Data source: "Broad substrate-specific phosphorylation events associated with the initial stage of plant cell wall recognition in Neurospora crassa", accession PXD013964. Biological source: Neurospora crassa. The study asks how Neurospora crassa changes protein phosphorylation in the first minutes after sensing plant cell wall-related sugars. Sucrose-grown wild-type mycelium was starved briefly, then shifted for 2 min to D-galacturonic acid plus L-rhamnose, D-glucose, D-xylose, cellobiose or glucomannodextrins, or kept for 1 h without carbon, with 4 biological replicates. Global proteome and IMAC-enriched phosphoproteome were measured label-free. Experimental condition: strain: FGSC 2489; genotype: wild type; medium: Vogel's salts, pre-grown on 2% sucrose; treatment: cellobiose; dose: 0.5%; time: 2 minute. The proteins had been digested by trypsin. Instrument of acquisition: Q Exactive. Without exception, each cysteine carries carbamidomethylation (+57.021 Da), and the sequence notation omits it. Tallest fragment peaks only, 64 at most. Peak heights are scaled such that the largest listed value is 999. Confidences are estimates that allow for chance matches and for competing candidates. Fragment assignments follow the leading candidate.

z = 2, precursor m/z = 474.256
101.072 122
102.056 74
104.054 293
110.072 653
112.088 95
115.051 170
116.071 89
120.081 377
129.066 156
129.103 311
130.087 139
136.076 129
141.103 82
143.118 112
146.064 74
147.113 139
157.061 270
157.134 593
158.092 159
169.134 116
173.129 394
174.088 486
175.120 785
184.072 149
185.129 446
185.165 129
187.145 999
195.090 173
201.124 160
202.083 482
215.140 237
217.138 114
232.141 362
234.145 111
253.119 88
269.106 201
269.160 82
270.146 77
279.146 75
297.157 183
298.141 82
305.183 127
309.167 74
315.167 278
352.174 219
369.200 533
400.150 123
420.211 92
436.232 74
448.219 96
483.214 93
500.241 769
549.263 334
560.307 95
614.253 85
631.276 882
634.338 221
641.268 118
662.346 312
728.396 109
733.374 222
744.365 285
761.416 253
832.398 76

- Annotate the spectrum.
  147.113,y1+ +K
234.145,y2+ +S
305.183,y3+ +A
420.211,y4+ +D
733.374,y7+ +ALE
215.140,b2+ +TL
129.103,y1-H2O+
130.087,y1-NH3+
187.145,a2+
102.056,immonium E

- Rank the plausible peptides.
  TLALEDASK (99%)

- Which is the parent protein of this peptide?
  HTH La-type RNA-binding domain-containing protein (NCU02720, Q7SGC9), residues 893 to 901.